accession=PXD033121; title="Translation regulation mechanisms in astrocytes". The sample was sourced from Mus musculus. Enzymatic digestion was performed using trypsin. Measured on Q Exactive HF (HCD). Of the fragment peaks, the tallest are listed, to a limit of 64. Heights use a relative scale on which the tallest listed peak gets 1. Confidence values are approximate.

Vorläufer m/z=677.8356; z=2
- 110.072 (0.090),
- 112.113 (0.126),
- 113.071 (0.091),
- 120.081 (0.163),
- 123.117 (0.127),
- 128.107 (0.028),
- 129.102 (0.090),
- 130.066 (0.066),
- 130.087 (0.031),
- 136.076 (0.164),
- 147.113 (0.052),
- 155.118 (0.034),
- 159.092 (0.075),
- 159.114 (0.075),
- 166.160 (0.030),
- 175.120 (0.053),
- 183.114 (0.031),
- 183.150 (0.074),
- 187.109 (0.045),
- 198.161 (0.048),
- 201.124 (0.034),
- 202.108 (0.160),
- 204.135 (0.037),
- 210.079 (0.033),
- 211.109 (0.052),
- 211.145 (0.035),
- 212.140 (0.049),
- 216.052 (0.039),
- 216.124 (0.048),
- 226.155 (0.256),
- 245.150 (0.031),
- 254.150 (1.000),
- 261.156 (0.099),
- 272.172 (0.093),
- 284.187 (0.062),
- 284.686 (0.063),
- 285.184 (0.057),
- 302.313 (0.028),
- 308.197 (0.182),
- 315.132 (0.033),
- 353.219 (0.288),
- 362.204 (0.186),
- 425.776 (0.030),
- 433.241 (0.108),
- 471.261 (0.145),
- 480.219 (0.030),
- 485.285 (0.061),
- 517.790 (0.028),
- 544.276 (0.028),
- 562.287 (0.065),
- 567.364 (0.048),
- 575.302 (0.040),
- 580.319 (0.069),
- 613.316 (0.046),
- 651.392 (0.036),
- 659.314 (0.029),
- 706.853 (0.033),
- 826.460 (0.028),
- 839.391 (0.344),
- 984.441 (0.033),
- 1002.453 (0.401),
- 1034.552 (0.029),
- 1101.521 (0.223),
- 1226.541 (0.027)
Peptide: (+26.02)-INVYYNEATGGK
How sure: good
Calculated monoisotopic mass: 1353.6565 Da
Mass error: +0.1 ppm
Explained intensity: 58%
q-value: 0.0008
Taxon: Mus musculus
Neutral mass: 1353.657 Da
Labelled peaks:
147.113,y1
204.135,y2
261.156,y3
362.204,y4
433.241,y5
562.287,y6
839.391,y8
1002.453,y9
1101.521,y10
254.150,b2
353.219,b3
129.102,y1-H2O
130.087,y1-NH3
187.109,y2-NH3
544.276,y6-H2O
984.441,y9-H2O
112.113,a1
226.155,a2
315.132,internal-NEA
136.076,imm(Y)